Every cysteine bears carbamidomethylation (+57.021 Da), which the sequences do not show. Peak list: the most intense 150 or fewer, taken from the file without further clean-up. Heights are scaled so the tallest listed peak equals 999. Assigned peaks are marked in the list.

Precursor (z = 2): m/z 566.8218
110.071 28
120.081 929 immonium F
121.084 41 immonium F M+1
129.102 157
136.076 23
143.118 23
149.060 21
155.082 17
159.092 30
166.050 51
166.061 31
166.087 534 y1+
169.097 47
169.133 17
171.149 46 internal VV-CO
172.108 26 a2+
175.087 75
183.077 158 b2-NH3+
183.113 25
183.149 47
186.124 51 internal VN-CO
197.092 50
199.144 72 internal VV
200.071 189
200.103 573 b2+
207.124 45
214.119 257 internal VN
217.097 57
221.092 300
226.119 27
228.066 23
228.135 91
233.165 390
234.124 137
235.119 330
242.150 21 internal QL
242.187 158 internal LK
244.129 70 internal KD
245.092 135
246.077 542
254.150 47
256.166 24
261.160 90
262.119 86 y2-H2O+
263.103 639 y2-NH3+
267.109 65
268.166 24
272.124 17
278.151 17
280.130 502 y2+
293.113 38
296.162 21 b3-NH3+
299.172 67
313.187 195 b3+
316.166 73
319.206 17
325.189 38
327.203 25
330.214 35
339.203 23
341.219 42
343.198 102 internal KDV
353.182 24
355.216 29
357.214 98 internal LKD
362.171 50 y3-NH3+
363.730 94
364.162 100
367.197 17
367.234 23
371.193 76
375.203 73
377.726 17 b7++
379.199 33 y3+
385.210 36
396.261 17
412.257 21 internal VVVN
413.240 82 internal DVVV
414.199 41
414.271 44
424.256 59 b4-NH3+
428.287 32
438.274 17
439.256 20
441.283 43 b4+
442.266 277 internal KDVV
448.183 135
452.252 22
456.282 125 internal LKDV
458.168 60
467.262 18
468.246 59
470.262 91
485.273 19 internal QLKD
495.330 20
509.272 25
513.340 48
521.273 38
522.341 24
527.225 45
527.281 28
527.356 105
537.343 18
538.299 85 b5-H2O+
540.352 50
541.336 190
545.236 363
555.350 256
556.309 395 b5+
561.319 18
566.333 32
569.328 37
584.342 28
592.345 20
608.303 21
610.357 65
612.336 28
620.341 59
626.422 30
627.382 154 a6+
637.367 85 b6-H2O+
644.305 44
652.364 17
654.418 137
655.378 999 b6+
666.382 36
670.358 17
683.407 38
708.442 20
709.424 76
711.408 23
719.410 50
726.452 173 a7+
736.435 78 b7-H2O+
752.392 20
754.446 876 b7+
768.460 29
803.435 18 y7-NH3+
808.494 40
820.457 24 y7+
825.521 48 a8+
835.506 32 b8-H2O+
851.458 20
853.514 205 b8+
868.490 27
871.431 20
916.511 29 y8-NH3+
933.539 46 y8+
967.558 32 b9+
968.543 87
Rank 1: AQLKDVVVNF
Match confidence: 0.99
Chemical formula: C52H85N13O15; Share of listed intensity explained: 56%; Bond coverage: 8 of 9; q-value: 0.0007; Protein: ATP synthase subunit alpha, mitochondrial (atp-1, Q9XXK1); Species: Caenorhabditis elegans; Peptide ends: one end was not made by the enzyme; Order not fixed by the main ion series: A1-Q2

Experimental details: The sample material stems from Caenorhabditis elegans. Sample conditions: strain: syp-4::ha(ie29); gfp::cosa-1(meIs8); genotype: HA-tagged SYP-4, GFP-tagged COSA-1; material: meiotic nuclei from germline; time: young adult (48 hours after L1); medium: peptone-enriched nematode growth medium with E. coli OP50; treatment: bait: anti-HA antibody (SYP-4::HA); extract: anti-HA immunoprecipitation, in-gel digestion. The protein sample was treated with chymotrypsin for digestion.